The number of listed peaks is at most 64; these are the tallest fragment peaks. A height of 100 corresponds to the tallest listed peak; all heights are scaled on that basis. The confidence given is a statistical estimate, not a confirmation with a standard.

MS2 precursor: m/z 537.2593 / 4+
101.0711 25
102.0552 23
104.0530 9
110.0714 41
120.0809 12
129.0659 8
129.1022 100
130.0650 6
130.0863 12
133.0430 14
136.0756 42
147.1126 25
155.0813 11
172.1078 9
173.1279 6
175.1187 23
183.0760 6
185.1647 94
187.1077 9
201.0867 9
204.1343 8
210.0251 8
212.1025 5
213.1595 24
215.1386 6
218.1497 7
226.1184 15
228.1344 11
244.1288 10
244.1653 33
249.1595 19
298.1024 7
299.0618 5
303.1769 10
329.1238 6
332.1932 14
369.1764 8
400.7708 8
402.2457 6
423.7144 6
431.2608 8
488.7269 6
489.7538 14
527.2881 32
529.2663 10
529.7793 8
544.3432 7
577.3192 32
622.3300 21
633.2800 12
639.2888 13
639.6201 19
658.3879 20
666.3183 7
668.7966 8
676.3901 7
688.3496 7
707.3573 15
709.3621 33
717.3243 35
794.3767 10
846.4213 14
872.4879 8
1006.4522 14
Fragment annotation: 175.1187 = y1 | 303.1769 = y3 | 402.2457 = y4 | 622.3300 = y6 | 709.3621 = y7 | 846.4213 = y8 | 423.7144 = y8++ | 1006.4522 = y9 | 369.1764 = y10+++ | 633.2800 = y11++ | 668.7966 = y12++ | 717.3243 = y13++ | 213.1595 = b2 | 185.1647 = a2 | 228.1344 = int VGA | 101.0711 = imm(Q) | 102.0552 = imm(E) | 110.0714 = imm(H) | 133.0430 = imm(C(cam)) | 136.0756 = imm(Y)
Candidate peptides: {"LVQEDKPAC[Carbamidomethyl]VC[Carbamidomethyl]HSGYVGAR": "99%"}
From protein: Protransforming growth factor alpha (TGFA, P01135) | Protein positions: 63-81 | Protein's organism: Homo sapiens | Measured neutral mass: 2145.008 Da

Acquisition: The sample was obtained from Homo sapiens. Fragmentation technique: HCD.